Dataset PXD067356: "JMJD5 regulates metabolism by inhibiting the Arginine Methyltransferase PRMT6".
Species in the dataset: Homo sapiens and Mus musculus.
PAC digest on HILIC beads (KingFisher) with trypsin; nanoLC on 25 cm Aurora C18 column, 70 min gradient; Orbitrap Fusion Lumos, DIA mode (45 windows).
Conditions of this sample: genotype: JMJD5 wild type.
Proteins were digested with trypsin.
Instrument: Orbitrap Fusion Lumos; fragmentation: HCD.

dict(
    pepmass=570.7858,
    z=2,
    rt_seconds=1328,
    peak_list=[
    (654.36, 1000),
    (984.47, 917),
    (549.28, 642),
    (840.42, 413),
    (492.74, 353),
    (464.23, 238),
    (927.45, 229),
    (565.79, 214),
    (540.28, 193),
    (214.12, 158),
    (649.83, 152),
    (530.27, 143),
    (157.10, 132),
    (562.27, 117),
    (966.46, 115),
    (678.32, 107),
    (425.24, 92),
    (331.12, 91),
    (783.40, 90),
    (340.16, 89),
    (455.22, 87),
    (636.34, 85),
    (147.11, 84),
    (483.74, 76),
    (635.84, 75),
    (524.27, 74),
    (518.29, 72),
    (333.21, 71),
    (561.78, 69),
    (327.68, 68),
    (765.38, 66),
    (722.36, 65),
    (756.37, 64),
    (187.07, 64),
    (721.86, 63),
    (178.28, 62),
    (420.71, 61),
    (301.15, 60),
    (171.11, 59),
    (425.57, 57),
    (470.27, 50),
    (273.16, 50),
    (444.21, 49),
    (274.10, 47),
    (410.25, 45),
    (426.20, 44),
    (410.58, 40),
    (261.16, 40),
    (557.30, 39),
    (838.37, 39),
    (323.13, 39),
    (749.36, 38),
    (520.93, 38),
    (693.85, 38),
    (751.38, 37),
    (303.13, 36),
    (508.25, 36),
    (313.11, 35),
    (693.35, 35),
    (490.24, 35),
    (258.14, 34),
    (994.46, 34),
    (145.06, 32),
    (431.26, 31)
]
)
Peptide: [Carbamyl]-LGSGEPSHSVK 85%
Molecular formula: C47H77N15O18 | Share of listed intensity explained: 66% | From protein: Arginyl-tRNA--protein transferase 1 (ATE1, O95260) | Protein positions: 177-187 | Organism: Homo sapiens | Neutral mass: 1139.557 Da | Order not fixed by the main ion series: S9-V10
Peak labels:
147.11  y1+
333.21  y3+
470.27  y4+
557.30  y5+
654.36  y6+
327.68  y6++
783.40  y7+
840.42  y8+
420.71  y8++
927.45  y9+
464.23  y9++
984.47  y10+
492.74  y10++
157.10  b1+
214.12  b2+
301.15  b3+
994.46  b10+
540.28  y5-NH3+
636.34  y6-H2O+
455.22  y9-H2O++
966.46  y10-H2O+
483.74  y10-H2O++
340.16  b4-H2O+
273.16  a3+
561.78  precursor-H2O++
562.27  precursor-NH3++
145.06  int(GS)
187.07  int(GE)
274.10  int(SGE)
331.12  int(GSGE)
508.25  int(PSHSV)